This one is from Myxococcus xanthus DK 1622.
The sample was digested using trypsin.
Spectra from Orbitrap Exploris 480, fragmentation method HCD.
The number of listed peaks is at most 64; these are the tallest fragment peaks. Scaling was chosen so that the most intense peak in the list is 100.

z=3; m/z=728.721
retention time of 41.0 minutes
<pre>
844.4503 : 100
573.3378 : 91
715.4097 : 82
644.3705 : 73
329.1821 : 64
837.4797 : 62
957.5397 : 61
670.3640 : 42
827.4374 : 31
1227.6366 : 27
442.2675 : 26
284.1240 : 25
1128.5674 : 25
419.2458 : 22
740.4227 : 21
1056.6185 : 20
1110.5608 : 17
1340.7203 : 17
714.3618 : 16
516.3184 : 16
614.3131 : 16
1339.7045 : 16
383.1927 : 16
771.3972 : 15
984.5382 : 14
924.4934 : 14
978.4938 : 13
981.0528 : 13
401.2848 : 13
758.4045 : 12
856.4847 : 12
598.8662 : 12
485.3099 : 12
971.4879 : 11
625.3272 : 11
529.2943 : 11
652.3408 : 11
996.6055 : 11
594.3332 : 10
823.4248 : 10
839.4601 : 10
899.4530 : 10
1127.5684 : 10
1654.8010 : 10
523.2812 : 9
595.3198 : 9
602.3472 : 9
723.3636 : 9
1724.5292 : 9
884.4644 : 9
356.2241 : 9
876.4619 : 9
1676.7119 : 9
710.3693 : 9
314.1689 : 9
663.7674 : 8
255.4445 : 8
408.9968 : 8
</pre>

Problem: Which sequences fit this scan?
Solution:
1) SQLLSGTASPGEVLEAAGDLLR, 0.99

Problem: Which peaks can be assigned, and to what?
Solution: int. PGE = 284.1240; int. LEA = 314.1689; b3 = 329.1821; int. PGEV = 383.1927; y3 = 401.2848; b4 = 442.2675; y4 = 516.3184; b5 = 529.2943; y5 = 573.3378; y6 = 644.3705; y13++ = 670.3640; y7 = 715.4097; b8 = 758.4045; b9-H2O = 827.4374; y8 = 844.4503; b10-H2O = 924.4934; y9 = 957.5397; y10 = 1056.6185; b12-H2O = 1110.5608; b12 = 1128.5674; b13 = 1227.6366; y13 = 1339.7045; b14 = 1340.7203

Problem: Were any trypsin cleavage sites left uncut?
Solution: No missed cleavages.

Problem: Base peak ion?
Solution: The ion observed at m/z 844.4503 is y8. It represents the last 8 residues (EAAGDLLR), charge 1+.

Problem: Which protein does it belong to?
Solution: Zinc-finger domain-containing protein (MXAN_1511, Q1DC60), residues 15 to 36.

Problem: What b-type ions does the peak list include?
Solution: b3, b4, b5, b8, b12, b13 and b14.